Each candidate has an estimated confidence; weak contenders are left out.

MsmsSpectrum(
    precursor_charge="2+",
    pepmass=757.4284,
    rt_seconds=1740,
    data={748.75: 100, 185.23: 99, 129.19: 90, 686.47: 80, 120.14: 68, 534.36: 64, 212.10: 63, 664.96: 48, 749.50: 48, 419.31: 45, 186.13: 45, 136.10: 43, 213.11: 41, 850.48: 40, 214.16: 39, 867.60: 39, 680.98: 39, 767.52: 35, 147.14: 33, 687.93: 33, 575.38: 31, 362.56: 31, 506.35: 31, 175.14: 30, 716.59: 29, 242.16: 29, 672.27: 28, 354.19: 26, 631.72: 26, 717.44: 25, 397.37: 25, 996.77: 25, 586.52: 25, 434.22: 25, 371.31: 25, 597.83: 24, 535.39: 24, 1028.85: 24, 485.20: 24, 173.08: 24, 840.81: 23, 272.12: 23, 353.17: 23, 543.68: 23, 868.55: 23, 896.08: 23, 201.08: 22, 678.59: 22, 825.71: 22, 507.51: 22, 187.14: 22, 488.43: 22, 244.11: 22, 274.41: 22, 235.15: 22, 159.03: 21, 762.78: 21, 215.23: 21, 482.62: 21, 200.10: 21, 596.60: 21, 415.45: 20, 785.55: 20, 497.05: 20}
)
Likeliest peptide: QIELYPIAGTRPR
Assignment confidence: confident, 99%
PTMs: none; Calculated mass: 1512.8413 Da; Precursor error: +0.7 ppm; Matched intensity: 19%; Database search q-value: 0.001; Protein match: Anthranilate synthase component 1 (trpE, Q44695); Position in protein: 321-333; Observed mass: 1512.842 Da
Assignments: y1 175.14, y2 272.12, y5 586.52, y8 867.60, y8²⁺ 434.22, b2 242.16, b3 371.31, b3-H2O 353.17, b3-NH3 354.19, p-H2O²⁺ 748.75, immonium Y 136.10, y8 M+1 868.55

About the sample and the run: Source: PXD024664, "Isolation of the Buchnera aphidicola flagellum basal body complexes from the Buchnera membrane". Taxon: Buchnera aphidicola str. APS (Acyrthosiphon pisum). The peptides result from digestion with trypsin. The mass spectrometer was Orbitrap Fusion. The fragment scans are low resolution (about ±0.5 m/z).